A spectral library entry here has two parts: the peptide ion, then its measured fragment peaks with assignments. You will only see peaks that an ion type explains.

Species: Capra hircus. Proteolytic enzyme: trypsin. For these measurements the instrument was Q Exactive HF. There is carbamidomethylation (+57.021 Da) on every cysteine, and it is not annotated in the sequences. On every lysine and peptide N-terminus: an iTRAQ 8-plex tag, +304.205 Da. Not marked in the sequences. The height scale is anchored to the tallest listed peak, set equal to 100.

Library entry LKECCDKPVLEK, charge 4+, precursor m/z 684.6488
133.043   21 immonium C(cam), 305.209   100 tag ion, 418.294   94 b_1
425.798   58 b_2²⁺, 451.314   95 y_1, 490.318   47 b_3²⁺
562.344   23 y_2-H2O, 570.333   22 b_4²⁺, 580.358   65 y_2
661.440   19 y_6²⁺, 693.440   71 y_3, 707.863   96 b_6²⁺
889.561   69 y_5, 1414.714   29 b_6
Est. probability: 99%

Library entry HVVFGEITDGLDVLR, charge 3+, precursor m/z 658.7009
102.055   8 immonium E, 110.071   38 immonium H, 175.119   25 y_1
205.098   10 internal-FG, 215.140   5 internal-IT, 221.637   100 b_1²⁺
271.172   70 b_2²⁺, 274.105   6 internal-TDG, 286.141   8 internal-DGL
288.203   4 y_2, 304.164   4 internal-VFG, 305.210   11 tag ion
320.707   19 b_3²⁺, 334.140   9 internal-FGE, 370.245   4 y_3-NH3
385.209   4 y_7-H2O²⁺, 387.272   32 y_3, 414.274   17 a_1
422.750   11 b_5²⁺, 442.267   92 b_1, 487.274   6 b_6²⁺
502.297   7 y_4, 513.344   6 a_2, 541.335   34 b_2
612.411   4 a_3, 615.384   4 y_5, 640.403   17 b_3
672.403   57 y_6, 787.432   21 y_7, 844.483   5 b_5
888.477   39 y_8, 973.529   9 b_6, 1001.575   15 y_9
1130.602   4 y_10, 1187.630   10 y_11, 1334.694   8 y_12
1433.753   5 y_13
Est. probability: 99%

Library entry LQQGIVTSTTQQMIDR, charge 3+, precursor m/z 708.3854
101.071   31 immonium Q, 158.093   8 y_1-NH3, 171.077   8 internal-TS-H2O
175.119   67 y_1, 183.113   8 internal-VT-H2O, 186.088   7 internal-QG
189.089   6 internal-TS, 201.124   9 internal-VT, 230.115   7 internal-TQ
257.125   7 internal-QQ, 273.120   8 y_2-NH3, 290.147   12 y_2
390.300   9 a_1, 403.229   7 y_3, 418.292   75 b_1
518.357   6 a_2, 534.272   13 y_4, 546.351   52 b_2
645.306   8 y_5-NH3, 662.325   15 y_5, 674.414   23 b_3
731.430   100 b_4, 773.370   7 y_6-NH3, 790.381   18 y_6
816.519   15 a_5, 844.516   40 b_5, 891.434   17 y_7
943.585   10 b_6, 992.486   12 y_8, 1079.511   18 y_9
1180.561   24 y_10, 1279.655   14 y_11
Est. probability: 99%

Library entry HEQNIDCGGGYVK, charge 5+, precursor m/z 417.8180
101.071   8 immonium Q, 102.055   10 immonium E, 110.071   50 immonium H
133.043   24 immonium C(cam), 136.076   100 immonium Y, 221.637   10 b_1²⁺
286.159   7 b_2²⁺, 305.210   10 tag ion, 350.191   43 b_3²⁺
398.700   9 b_4-NH3²⁺, 407.211   59 b_4²⁺, 442.267   17 b_1
451.316   46 y_1, 550.381   8 y_2, 571.313   12 b_2
813.399   10 y_12-H2O²⁺
Est. probability: 98%

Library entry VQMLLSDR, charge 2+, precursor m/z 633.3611
101.071   13 immonium Q, 104.053   7 immonium M, 112.087   11 immonium R-NH3
158.092   14 y_1-NH3, 175.119   100 y_1, 290.147   8 y_2
360.153   12 y_3-NH3, 373.192   10 internal-QML, 376.286   9 a_1
377.178   13 y_3, 404.279   31 b_1, 490.264   14 y_4
532.337   21 b_2, 603.349   12 y_5, 663.377   15 b_3
734.390   14 y_6, 776.459   7 b_4, 862.445   15 y_7
Est. probability: 99%